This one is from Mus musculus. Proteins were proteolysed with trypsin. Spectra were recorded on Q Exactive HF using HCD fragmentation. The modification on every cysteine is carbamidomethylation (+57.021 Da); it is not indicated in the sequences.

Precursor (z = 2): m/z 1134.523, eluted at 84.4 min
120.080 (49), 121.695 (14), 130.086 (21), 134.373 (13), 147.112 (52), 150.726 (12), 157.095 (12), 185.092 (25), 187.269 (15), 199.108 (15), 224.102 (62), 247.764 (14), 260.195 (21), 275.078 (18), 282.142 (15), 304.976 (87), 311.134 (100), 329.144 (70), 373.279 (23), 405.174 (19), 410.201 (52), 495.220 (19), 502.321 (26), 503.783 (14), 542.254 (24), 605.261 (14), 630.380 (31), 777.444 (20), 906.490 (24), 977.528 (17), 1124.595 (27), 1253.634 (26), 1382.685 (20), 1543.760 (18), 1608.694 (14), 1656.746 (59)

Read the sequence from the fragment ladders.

Precursor m/z 1134.523 at 2+ works out to 2267.031 Da neutral mass.

With water plus a proton (19.018) as the starting point, the y ladder from the C-terminus reads:
y1 147.112: +128.094 = K
y2 260.195: +113.083 = L/I
y3 373.279: +113.084 = L/I
y4 502.321: +129.042 = E
y5 630.380: +128.059 = Q
y6 777.444: +147.064 = F
y7 906.490: +129.046 = E
y8 977.528: +71.038 = A
y9 1124.595: +147.067 = F
y10 1253.634: +129.039 = E
y11 1382.685: +129.051 = E
y13 1656.746: +274.061 = maybe C(+57.02) + N; order not shown
From the last y ion to the intact peptide (MH+): 611.29 = an open gap

For the b series, read from the N-terminus and start from a proton (1.007):
b2 185.092: +184.085 = maybe P + S; order not shown
b3 282.142: +97.050 = P

Joining the ladders at b 282.142 and y 1656.746: 330.16 = an open gap

These singly charged ions give only part of the sequence: <184.085>P<330.16><274.061>EEFAEFQELLK. Mass does not tell L from I, so L stands for either.

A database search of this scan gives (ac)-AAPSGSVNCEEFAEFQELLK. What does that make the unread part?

Gap 184.085 -> (ac)-AA (184.085)
Gap 330.16 -> SGSV (330.154)
Gap 274.061 -> NC(cam) (274.074)
The whole peptide comes to 2267.042 Da, against 2267.031 measured.

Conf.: 0.99
What each peak is: immonium F 120.080, y_1-NH3 130.086, y_1 147.112, a_2 157.095, b_2 185.092, y_2 260.195, internal NC 275.078, b_3 282.142, internal PSGS 329.144, y_3 373.279, internal EFQ 405.174, b_6-H2O 495.220, y_4 502.321, internal PSGSVN 542.254, y_5 630.380, y_6 777.444, y_7 906.490, y_8 977.528, y_9 1124.595, y_10 1253.634, y_11 1382.685, y_13 1656.746